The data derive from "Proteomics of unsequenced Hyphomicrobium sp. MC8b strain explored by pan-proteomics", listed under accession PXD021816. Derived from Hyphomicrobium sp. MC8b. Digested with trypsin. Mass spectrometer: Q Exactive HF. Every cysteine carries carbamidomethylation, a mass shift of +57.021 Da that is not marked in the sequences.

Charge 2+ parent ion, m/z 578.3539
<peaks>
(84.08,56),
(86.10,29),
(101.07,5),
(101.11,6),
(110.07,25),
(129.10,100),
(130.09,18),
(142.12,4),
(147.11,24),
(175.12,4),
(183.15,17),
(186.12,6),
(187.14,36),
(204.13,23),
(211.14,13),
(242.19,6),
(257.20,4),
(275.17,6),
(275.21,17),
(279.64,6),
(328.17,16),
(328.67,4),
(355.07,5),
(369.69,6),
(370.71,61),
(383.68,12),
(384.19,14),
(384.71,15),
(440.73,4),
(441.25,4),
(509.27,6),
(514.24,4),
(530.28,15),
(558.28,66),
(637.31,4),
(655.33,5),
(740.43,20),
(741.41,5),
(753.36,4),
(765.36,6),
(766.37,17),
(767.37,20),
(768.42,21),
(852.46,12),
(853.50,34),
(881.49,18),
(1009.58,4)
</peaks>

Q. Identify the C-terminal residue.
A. Lysine (K).

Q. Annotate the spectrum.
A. 147.11 y1 +K | 275.21 y2 +K | 558.28 b4 | 279.64 b4++ | 655.33 b5 +P | 328.17 b5++ | 768.42 b6 +L | 384.71 b6++ | 881.49 b7 +L | 441.25 b7++ | 1009.58 b8 +K | 129.10 y1-H2O | 130.09 y1-NH3 | 257.20 y2-H2O | 530.28 a4 | 853.50 a7 | 84.08 Imm-K-NH3 | 86.10 Imm-L/I | 101.11 Imm-K | 110.07 Imm-H

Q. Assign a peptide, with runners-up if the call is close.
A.
* RYTHPLLKK | good